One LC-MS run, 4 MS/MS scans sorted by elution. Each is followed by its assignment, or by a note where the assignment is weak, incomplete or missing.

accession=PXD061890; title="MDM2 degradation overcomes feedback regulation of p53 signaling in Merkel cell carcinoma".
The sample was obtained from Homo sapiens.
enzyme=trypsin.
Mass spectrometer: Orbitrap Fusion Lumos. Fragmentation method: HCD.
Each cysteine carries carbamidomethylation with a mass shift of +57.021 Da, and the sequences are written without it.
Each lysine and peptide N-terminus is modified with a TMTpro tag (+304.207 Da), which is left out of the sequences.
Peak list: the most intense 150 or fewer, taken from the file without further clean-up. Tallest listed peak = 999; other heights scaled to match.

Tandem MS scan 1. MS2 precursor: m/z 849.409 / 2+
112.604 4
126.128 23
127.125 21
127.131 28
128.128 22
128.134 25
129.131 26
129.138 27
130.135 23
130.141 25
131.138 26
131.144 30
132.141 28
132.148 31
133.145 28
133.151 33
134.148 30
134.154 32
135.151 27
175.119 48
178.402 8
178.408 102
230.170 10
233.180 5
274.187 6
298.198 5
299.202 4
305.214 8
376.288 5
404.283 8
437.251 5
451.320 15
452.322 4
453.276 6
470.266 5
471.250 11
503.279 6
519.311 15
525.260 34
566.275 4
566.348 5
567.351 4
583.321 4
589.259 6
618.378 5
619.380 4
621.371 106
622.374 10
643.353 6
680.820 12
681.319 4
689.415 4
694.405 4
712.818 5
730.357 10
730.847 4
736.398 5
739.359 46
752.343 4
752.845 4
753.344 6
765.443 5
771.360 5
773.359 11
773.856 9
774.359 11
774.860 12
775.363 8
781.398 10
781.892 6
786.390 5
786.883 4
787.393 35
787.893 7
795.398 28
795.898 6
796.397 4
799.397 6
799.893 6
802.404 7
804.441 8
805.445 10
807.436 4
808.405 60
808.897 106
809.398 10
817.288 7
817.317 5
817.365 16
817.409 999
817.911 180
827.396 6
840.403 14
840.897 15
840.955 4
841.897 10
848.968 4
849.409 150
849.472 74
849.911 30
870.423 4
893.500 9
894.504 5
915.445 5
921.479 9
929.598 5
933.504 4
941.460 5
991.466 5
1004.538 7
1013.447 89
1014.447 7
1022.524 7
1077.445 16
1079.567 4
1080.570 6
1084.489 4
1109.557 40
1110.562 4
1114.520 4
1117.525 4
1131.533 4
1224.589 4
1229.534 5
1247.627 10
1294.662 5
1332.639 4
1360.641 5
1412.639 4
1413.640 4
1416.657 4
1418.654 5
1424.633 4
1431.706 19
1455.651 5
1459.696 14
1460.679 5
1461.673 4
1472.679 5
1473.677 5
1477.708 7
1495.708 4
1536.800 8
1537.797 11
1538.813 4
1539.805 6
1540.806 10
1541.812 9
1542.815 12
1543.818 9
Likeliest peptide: M[+15.9949]DSTNADALYVR, carrying a sodium ion in place of a proton (+21.982 Da) at an undetermined site
Probability correct: 40%
Precursor neutral mass: 1696.803 Da
Peak identities:
175.12 y1
274.19 y2
437.25 y3
621.37 y5
736.40 y6
807.44 y7
921.48 y8
1022.52 y9
1109.56 y10
589.26 b2
1077.45 b7
1424.63 b10
1229.53 y11-NH3
525.26 b2-CH4SO
1013.45 b7-CH4SO
1084.49 b8-CH4SO
1459.70 b11-CH4SO
817.41 precursor-CH4SO²⁺
840.40 precursor-H2O²⁺
849.41 precursor²⁺
305.21 whole tag
126.13 tag reporter
127.13 tag reporter
127.13 tag reporter
128.13 tag reporter
128.13 tag reporter
129.13 tag reporter
129.14 tag reporter
130.14 tag reporter
130.14 tag reporter
131.14 tag reporter
131.14 tag reporter
132.14 tag reporter
132.15 tag reporter
133.15 tag reporter
133.15 tag reporter
134.15 tag reporter
134.15 tag reporter
135.15 tag reporter
622.37 y5 iso1
817.91 precursor-CH4SO²⁺ iso1
840.90 precursor-H2O²⁺ iso1
849.91 precursor²⁺ iso1
1014.45 b7-CH4SO iso1
1110.56 y10 iso1

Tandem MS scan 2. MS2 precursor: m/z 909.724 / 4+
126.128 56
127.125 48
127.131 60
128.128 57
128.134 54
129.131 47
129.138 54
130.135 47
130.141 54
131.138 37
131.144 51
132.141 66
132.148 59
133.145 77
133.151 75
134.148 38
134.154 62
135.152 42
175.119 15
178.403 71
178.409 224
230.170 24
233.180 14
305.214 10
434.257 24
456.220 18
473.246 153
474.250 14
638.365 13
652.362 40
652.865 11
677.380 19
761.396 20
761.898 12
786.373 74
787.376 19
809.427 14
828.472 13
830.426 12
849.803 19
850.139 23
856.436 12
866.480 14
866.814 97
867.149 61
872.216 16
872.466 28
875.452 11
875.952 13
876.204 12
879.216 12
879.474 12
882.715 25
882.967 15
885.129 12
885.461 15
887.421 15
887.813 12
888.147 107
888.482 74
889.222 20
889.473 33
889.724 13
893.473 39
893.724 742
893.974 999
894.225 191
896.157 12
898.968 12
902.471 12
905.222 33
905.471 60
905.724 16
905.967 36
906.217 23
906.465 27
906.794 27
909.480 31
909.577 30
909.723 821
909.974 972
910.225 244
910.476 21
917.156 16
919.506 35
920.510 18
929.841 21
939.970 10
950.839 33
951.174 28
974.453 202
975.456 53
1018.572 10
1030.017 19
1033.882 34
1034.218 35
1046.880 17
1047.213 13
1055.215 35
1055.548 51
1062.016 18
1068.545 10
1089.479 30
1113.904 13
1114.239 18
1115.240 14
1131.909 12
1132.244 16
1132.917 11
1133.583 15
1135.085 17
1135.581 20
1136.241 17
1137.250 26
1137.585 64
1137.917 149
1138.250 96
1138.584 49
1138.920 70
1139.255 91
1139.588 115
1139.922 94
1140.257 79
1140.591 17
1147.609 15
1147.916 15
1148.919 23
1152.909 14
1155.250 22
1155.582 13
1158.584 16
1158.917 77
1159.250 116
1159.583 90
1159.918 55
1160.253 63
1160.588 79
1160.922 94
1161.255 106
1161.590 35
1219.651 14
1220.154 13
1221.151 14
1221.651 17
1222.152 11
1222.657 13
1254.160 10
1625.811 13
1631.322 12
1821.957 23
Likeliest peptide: EAATLEVERPLPM[+15.9949]EVEKN[+0.9840]STPSEPGSGR
Probability correct: 95%
Modified residues: oxidation on M13 and deamidation on N18
Precursor neutral mass: 3634.867 Da
Peak identities:
175.12 y1
473.25 y5
786.37 y8
887.42 y9
974.45 y10
1089.48 y11
761.40 y12²⁺
875.45 y14²⁺
939.97 y15²⁺
1062.02 y17²⁺
830.43 y20³⁺
434.26 b1
677.38 b4
919.51 b6
1018.57 b7
1147.61 b8
652.36 b9²⁺
879.47 b13²⁺
849.80 b17³⁺
888.15 b18³⁺
917.16 b19³⁺
950.84 b20³⁺
1055.22 b23³⁺
456.22 y5-NH3
1030.02 y17-CH4SO²⁺
893.72 precursor-CH4SO⁴⁺
905.22 precursor-H2O⁴⁺
905.47 precursor-NH3⁴⁺
909.72 precursor⁴⁺
305.21 whole tag
126.13 tag reporter
127.13 tag reporter
127.13 tag reporter
128.13 tag reporter
128.13 tag reporter
129.13 tag reporter
129.14 tag reporter
130.14 tag reporter
130.14 tag reporter
131.14 tag reporter
131.14 tag reporter
132.14 tag reporter
132.15 tag reporter
133.15 tag reporter
133.15 tag reporter
134.15 tag reporter
134.15 tag reporter
135.15 tag reporter
474.25 y5 iso1
652.87 b9²⁺ iso1
761.90 y12²⁺ iso1
787.38 y8 iso1
850.14 b17³⁺ iso1
875.95 y14²⁺ iso1
888.48 b18³⁺ iso1
893.97 precursor-CH4SO⁴⁺ iso1
894.23 precursor-CH4SO⁴⁺ iso2
905.72 precursor-NH3⁴⁺ iso1
905.97 precursor-NH3⁴⁺ iso2
906.22 precursor-NH3⁴⁺ iso3
909.97 precursor⁴⁺ iso1
910.23 precursor⁴⁺ iso2
910.48 precursor⁴⁺ iso3
920.51 b6 iso1
951.17 b20³⁺ iso1
975.46 y10 iso1
1055.55 b23³⁺ iso1

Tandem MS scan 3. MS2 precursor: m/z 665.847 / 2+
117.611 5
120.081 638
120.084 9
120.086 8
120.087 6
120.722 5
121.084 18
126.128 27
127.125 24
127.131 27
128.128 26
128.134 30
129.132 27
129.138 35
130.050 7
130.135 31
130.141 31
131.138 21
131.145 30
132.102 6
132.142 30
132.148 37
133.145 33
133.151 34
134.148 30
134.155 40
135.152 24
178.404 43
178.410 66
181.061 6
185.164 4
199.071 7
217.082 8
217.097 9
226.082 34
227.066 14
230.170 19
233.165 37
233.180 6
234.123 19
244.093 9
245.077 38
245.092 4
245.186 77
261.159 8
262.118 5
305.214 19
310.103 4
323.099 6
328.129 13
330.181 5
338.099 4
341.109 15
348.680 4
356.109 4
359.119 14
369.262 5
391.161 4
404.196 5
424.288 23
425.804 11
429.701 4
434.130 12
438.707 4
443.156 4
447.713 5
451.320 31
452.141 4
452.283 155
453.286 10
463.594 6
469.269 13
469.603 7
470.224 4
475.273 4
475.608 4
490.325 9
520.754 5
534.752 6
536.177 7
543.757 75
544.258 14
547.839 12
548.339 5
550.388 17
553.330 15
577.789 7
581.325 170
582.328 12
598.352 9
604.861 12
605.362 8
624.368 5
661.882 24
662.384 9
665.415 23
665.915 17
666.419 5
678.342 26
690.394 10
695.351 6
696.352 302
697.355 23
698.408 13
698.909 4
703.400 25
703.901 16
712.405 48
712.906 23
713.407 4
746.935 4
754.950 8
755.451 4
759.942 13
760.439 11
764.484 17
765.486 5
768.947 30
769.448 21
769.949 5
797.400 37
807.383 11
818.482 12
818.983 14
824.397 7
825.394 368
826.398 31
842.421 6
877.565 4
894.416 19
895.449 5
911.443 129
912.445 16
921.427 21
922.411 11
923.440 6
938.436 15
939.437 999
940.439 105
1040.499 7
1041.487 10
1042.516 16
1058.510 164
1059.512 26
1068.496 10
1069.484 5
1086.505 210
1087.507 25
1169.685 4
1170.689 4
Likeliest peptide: FEDENFIL
Probability correct: 99%
Modified residues: only the fixed ones
Precursor neutral mass: 1329.679 Da
Peptide ends: one end was not made by the enzyme
Peak identities:
245.19 y2
452.28 b1
581.33 b2
696.35 b3
825.39 b4
939.44 b5
1086.51 b6
678.34 b3-H2O
807.38 b4-H2O
921.43 b5-H2O
922.41 b5-NH3
1068.50 b6-H2O
1069.48 b6-NH3
424.29 a1
553.33 a2
797.40 a4
911.44 a5
1058.51 a6
217.08 internal-ED-CO
226.08 internal-EN-H2O
227.07 internal-ED-H2O
233.17 internal-FI-CO
234.12 internal-NF-CO
244.09 internal-EN
245.08 internal-ED
261.16 internal-FI
262.12 internal-NF
341.11 internal-DEN-H2O
359.12 internal-DEN
391.16 internal-ENF
120.08 immonium F
305.21 whole tag
126.13 tag reporter
127.13 tag reporter
127.13 tag reporter
128.13 tag reporter
128.13 tag reporter
129.13 tag reporter
129.14 tag reporter
130.14 tag reporter
130.14 tag reporter
131.14 tag reporter
131.15 tag reporter
132.14 tag reporter
132.15 tag reporter
133.15 tag reporter
133.15 tag reporter
134.15 tag reporter
134.16 tag reporter
135.15 tag reporter
453.29 b1 iso1
582.33 b2 iso1
697.36 b3 iso1
826.40 b4 iso1
912.45 a5 iso1
940.44 b5 iso1
1059.51 a6 iso1
1087.51 b6 iso1

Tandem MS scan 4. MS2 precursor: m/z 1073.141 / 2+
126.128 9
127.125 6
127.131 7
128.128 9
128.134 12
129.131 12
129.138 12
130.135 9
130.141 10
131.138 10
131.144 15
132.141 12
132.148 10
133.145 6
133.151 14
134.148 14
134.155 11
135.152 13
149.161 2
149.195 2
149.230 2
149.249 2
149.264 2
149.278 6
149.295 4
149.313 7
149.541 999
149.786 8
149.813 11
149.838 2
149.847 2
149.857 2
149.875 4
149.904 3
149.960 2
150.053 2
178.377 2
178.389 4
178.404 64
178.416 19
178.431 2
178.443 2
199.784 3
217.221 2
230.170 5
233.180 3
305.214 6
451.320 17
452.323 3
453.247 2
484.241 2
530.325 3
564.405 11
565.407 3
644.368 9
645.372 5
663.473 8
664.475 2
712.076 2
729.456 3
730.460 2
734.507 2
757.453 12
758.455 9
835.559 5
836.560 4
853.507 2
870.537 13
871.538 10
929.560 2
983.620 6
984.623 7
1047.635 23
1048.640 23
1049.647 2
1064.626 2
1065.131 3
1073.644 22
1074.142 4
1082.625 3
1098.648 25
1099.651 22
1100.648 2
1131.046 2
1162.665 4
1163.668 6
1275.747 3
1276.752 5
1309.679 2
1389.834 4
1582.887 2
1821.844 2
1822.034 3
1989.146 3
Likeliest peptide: PQNLLLDPDTAVLK
Probability correct: 90%
Modified residues: only the fixed ones
Precursor neutral mass: 2144.267 Da
Peak identities:
451.32 y1
564.41 y2
663.47 y3
734.51 y4
835.56 y5
1047.64 y7
1162.67 y8
1275.75 y9
530.33 b2
644.37 b3
757.45 b4
870.54 b5
983.62 b6
1098.65 b7
853.51 b5-NH3
729.46 a4
1064.63 precursor-NH3²⁺
305.21 whole tag
126.13 tag reporter
127.13 tag reporter
127.13 tag reporter
128.13 tag reporter
128.13 tag reporter
129.13 tag reporter
129.14 tag reporter
130.14 tag reporter
130.14 tag reporter
131.14 tag reporter
131.14 tag reporter
132.14 tag reporter
132.15 tag reporter
133.15 tag reporter
133.15 tag reporter
134.15 tag reporter
134.16 tag reporter
135.15 tag reporter
452.32 y1 iso1
565.41 y2 iso1
645.37 b3 iso1
664.48 y3 iso1
730.46 a4 iso1
758.46 b4 iso1
836.56 y5 iso1
871.54 b5 iso1
984.62 b6 iso1
1048.64 y7 iso1
1049.65 y7 iso2
1065.13 precursor-NH3²⁺ iso1
1099.65 b7 iso1
1100.65 b7 iso2
1163.67 y8 iso1